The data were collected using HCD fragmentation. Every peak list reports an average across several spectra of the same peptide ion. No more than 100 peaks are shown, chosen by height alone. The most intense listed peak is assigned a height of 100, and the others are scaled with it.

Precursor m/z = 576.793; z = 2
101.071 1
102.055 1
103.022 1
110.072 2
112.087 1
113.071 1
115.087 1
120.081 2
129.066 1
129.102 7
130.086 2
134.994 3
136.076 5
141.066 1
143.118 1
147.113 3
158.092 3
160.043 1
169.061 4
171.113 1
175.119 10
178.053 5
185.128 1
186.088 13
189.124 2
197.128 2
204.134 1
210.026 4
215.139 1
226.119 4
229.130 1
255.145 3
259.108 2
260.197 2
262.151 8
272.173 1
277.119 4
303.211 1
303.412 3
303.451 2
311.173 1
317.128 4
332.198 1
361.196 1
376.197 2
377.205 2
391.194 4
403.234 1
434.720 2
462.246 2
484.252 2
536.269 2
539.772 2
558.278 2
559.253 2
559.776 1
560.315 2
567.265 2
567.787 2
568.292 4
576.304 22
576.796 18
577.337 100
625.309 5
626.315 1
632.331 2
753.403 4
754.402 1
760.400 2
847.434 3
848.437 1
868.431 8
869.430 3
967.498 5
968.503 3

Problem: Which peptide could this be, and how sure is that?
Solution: GQVDKYTWR
P(correct): 0.99

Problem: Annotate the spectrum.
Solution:
m/z 101.071: imm. Q
m/z 112.087: imm. R-NH3
m/z 136.076: imm. Y
m/z 158.092: a2
m/z 169.061: b2-NH3
m/z 175.119: y1
m/z 186.088: b2
m/z 361.196: y2
m/z 377.205: y5^2+
m/z 434.720: y6^2+
m/z 462.246: y3
m/z 484.252: y7^2+
m/z 539.772: y8-NH3^2+
m/z 567.787: precursor-H2O^2+
m/z 576.796: precursor^2+
m/z 625.309: y4
m/z 626.315: y4 13C
m/z 753.403: y5
m/z 754.402: y5 13C
m/z 868.431: y6
m/z 869.430: y6 13C
m/z 967.498: y7
m/z 968.503: y7 13C